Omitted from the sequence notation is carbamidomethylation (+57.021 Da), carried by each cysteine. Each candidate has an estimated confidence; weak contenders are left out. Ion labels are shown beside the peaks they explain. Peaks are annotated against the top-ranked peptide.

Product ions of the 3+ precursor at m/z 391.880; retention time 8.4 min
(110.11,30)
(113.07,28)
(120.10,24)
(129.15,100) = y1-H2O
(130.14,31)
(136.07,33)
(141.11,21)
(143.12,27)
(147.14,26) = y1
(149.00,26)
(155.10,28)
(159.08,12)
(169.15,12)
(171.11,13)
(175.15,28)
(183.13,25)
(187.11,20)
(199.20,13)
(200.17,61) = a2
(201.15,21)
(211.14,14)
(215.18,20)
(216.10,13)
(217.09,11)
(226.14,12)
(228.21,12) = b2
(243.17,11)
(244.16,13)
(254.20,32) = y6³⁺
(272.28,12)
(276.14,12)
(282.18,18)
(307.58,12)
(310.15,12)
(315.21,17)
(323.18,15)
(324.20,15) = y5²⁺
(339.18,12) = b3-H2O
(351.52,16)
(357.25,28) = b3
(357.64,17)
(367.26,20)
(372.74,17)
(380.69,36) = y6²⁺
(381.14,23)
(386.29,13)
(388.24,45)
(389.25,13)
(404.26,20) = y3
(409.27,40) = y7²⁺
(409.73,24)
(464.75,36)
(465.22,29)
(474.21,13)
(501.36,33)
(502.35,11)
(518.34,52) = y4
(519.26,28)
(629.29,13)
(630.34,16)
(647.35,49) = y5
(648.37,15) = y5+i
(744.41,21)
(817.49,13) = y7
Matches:
1. NLEGLENTRK, secure, 99%
Mods: none
Formula: C48H84N16O18
Backbone bonds with an ion: 7 of 9
Source protein: Short-chain dehydrogenase/reductase SDR (Nmar_0634, A9A3A1)
Measured neutral mass: 1172.618 Da
Residues whose order the peaks leave open: N1-L2, T8-R9

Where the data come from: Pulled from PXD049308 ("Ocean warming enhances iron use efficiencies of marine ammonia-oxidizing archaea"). This one is from Nitrosopumilus maritimus SCM1. Experimental condition: strain: SCM1; material: whole cells; medium: trace metal clean medium with 1 mM ammonia. Digestion of the proteins employed trypsin. What were the spectra measured on? Orbitrap Fusion. Expect fragment mass errors of up to 0.5 m/z.